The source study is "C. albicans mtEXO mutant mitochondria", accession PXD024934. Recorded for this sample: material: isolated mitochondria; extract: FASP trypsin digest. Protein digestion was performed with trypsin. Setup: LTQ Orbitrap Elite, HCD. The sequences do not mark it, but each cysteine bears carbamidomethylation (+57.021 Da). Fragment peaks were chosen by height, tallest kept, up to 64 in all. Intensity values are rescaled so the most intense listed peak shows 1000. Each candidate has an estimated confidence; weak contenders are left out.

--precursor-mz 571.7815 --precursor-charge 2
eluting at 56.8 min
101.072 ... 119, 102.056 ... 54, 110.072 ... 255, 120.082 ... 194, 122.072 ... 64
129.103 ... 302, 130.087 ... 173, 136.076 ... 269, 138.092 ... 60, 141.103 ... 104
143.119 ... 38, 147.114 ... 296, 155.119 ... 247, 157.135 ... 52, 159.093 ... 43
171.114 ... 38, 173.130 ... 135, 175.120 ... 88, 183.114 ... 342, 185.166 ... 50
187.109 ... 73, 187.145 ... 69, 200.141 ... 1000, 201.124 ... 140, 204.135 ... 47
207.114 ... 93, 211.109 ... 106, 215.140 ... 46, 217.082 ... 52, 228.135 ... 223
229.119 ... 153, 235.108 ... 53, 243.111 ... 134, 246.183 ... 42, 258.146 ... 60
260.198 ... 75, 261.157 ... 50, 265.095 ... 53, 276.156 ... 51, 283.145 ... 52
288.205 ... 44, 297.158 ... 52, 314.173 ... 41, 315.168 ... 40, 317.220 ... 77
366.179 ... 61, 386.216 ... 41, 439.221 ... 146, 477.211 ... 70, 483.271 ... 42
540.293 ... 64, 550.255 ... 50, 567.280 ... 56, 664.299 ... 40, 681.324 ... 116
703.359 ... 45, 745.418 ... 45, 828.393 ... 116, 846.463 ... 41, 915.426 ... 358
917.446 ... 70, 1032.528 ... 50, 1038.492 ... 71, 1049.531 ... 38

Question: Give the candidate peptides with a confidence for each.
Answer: NLSFNQYEK (confident)

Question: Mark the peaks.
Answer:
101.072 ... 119 [imm. Q], 102.056 ... 54 [imm. E], 110.072 ... 255 [none], 120.082 ... 194 [imm. F], 122.072 ... 64 [none]
129.103 ... 302 [y1-H2O], 130.087 ... 173 [y1-NH3], 136.076 ... 269 [imm. Y], 138.092 ... 60 [none], 141.103 ... 104 [none]
143.119 ... 38 [none], 147.114 ... 296 [y1], 155.119 ... 247 [none], 157.135 ... 52 [none], 159.093 ... 43 [none]
171.114 ... 38 [none], 173.130 ... 135 [int. LS-CO], 175.120 ... 88 [none], 183.114 ... 342 [int. LS-H2O], 185.166 ... 50 [none]
187.109 ... 73 [none], 187.145 ... 69 [none], 200.141 ... 1000 [a2], 201.124 ... 140 [int. LS], 204.135 ... 47 [none]
207.114 ... 93 [int. SF-CO], 211.109 ... 106 [b2-NH3], 215.140 ... 46 [none], 217.082 ... 52 [none], 228.135 ... 223 [b2]
229.119 ... 153 [none], 235.108 ... 53 [int. SF], 243.111 ... 134 [int. NQ], 246.183 ... 42 [none], 258.146 ... 60 [y2-H2O]
260.198 ... 75 [none], 261.157 ... 50 [none], 265.095 ... 53 [none], 276.156 ... 51 [y2], 283.145 ... 52 [none]
288.205 ... 44 [none], 297.158 ... 52 [b3-H2O], 314.173 ... 41 [none], 315.168 ... 40 [b3], 317.220 ... 77 [none]
366.179 ... 61 [none], 386.216 ... 41 [none], 439.221 ... 146 [y3], 477.211 ... 70 [int. SFNQ], 483.271 ... 42 [none]
540.293 ... 64 [none], 550.255 ... 50 [y4-NH3], 567.280 ... 56 [y4], 664.299 ... 40 [y5-NH3], 681.324 ... 116 [y5]
703.359 ... 45 [none], 745.418 ... 45 [none], 828.393 ... 116 [y6], 846.463 ... 41 [none], 915.426 ... 358 [y7]
917.446 ... 70 [none], 1032.528 ... 50 [none], 1038.492 ... 71 [none], 1049.531 ... 38 [none]

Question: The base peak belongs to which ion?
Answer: The peak at m/z 200.141 comes from a2, that is, the first 2 residues (NL), charge 1+, minus CO.

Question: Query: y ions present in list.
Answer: y1, y2, y3, y4, y5, y6 and y7.

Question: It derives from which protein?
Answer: AAA+ ATPase domain-containing protein (CAALFM_CR03640CA, Q5A026), residues 73 to 81.